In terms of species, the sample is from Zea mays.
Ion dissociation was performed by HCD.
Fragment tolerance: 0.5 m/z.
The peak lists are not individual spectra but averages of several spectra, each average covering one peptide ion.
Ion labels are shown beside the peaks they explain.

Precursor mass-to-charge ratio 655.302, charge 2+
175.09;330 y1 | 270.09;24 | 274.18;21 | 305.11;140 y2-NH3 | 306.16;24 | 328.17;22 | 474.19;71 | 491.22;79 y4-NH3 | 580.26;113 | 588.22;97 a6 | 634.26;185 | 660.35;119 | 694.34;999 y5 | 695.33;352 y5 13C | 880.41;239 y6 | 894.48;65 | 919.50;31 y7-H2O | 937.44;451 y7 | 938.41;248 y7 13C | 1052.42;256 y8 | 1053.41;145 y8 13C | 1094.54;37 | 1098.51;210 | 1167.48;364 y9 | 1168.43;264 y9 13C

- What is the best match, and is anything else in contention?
  AADDGWWSVFR 0.99

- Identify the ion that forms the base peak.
  The peak at m/z 694.34 is assigned to y5, which represents the last 5 residues (WSVFR), charge 1+.

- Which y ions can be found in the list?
  y1, y5, y6, y7, y8 and y9.